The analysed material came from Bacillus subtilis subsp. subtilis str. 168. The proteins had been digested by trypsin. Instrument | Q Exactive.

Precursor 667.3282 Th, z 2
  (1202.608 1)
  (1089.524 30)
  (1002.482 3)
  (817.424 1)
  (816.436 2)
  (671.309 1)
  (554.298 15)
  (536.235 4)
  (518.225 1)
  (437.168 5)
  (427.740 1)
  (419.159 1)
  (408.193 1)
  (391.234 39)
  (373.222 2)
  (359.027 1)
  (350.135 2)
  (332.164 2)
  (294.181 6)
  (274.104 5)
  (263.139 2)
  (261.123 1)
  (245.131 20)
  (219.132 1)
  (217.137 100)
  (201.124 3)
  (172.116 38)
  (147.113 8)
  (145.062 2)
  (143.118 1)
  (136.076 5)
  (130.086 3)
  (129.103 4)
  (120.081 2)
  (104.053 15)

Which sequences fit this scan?
MISGEYVYPFK [high]

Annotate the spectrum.
104.053 is immonium M, 120.081 is immonium F, 129.103 is y1-H2O, 130.086 is y1-NH3, 136.076 is immonium Y, 145.062 is internal SG, 147.113 is y1, 201.124 is internal IS, 217.137 is a2, 245.131 is b2, 261.123 is internal YP, 263.139 is internal YV, 274.104 is internal SGE, 294.181 is y2, 332.164 is b3, 350.135 is internal GEY, 373.222 is y3-H2O, 391.234 is y3, 408.193 is internal YPF, 437.168 is internal SGEY, 518.225 is b5, 554.298 is y4, 816.436 is y6, 1002.482 is y8, 1089.524 is y9, 1202.608 is y10